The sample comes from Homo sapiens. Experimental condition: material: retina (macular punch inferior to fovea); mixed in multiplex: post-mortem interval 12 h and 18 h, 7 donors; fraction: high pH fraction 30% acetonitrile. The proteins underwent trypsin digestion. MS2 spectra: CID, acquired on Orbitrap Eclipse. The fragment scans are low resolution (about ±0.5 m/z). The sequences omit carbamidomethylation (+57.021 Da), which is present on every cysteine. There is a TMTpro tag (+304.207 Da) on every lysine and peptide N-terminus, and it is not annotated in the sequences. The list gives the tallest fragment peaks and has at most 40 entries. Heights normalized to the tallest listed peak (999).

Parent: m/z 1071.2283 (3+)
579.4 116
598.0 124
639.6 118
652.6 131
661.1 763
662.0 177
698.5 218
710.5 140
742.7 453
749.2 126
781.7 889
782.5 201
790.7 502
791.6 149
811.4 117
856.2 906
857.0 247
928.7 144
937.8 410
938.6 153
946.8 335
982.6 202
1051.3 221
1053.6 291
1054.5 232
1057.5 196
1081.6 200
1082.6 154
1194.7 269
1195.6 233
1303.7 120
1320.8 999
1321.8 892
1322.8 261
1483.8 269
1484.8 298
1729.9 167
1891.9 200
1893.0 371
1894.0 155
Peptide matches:
1) DLYANTVLSGGTTMYPGIADR(+0.98)MQK: 0.40
Neutral mass: 3210.663 Da
Peak labels: 1320.8 [y9], 856.2 [b14-H2O++], 1321.8 [y9 iso1], 661.1 [y9++], 790.7 [b13-H2O++], 742.7 [y10++], 937.8 [y14++], 946.8 [b15++], 1484.8 [y10 iso1], 1053.6 [y6], 1194.7 [b8], 1483.8 [y10], 1195.6 [b8 iso1], 1054.5 [y6 iso1], 698.5 [b11++], 982.6 [y5 or b6], 1891.9 [b15], 1081.6 [b7], 1082.6 [b7 iso1], 710.5 [y3], 749.2 [b12++], 598.0 [b8++], 1303.7 [y9-NH3], 579.4 [y2]